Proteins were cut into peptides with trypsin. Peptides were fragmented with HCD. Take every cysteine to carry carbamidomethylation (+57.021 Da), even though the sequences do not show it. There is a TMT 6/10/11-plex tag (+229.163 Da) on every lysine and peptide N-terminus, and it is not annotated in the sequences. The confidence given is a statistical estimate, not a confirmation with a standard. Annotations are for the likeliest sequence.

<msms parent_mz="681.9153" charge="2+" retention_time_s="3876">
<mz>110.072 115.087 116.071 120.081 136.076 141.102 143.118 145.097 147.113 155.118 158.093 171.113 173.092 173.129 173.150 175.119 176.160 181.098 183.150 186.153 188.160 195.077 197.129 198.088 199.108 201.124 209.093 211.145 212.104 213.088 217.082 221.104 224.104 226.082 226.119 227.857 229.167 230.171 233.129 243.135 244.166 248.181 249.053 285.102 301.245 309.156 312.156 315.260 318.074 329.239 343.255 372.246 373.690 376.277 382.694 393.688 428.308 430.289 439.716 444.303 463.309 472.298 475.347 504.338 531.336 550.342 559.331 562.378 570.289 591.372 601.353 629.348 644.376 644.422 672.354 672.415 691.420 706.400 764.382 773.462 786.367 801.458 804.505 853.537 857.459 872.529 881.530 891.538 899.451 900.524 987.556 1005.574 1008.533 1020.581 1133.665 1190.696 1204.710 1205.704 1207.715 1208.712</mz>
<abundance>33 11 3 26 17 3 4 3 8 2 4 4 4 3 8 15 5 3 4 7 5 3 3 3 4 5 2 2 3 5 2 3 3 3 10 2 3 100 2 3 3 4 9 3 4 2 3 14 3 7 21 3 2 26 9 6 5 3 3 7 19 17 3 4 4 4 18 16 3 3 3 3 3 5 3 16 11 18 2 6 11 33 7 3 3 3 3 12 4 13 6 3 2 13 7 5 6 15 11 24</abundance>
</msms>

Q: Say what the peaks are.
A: 230.171 = cleaved tag, 315.260 = a1, 343.255 = b1, 376.277 = y1, 444.303 = a2, 463.309 = y2, 472.298 = b2, 531.336 = a3, 559.331 = b3, 562.378 = y3, 644.422 = a4, 672.415 = b4, 691.420 = y4, 773.462 = a5, 801.458 = b5, 804.505 = y5, 872.529 = a6, 891.538 = y6, 900.524 = b6, 987.556 = b7, 1020.581 = y7

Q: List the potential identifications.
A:
1) LESLEVSK: 99%